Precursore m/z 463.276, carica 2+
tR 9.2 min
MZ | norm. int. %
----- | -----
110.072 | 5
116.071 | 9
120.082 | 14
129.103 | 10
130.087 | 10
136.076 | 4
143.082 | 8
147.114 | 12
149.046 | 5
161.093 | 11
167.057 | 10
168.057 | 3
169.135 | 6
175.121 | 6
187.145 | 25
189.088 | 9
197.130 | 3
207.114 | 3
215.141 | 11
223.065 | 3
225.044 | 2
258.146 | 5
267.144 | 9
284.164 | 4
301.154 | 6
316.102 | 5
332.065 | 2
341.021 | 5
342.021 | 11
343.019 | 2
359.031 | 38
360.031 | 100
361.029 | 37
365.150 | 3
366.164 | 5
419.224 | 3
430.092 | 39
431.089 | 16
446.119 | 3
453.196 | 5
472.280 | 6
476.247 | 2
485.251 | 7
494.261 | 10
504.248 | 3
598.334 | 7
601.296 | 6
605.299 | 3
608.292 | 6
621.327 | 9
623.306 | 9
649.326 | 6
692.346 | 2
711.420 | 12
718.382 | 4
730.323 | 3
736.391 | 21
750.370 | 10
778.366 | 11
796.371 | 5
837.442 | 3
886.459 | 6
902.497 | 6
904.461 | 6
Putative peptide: TIILGSGHK, near certain, 98%
Chemical formula: C41H72N12O12; Explained intensity: 18%; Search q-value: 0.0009; Protein: Centrosomal protein of 78 kDa (CEP78, Q5JTW2); Organism: Homo sapiens; Precursor neutral mass: 924.537 Da
What each peak is: 187.145 [a2], 147.114 [y1], 711.420 [y7], 215.141 [b2], 130.087 [y1-NH3], 129.103 [y1-H2O], 267.144 [y2-NH3], 485.251 [y5], 598.334 [y6], 110.072 [immonium H], 197.130 [b2-H2O]

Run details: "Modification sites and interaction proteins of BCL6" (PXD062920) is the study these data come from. The origin of the sample is Homo sapiens. The protease used was trypsin. Mass spectrometer: Orbitrap Fusion Lumos. Fragmentation method: HCD.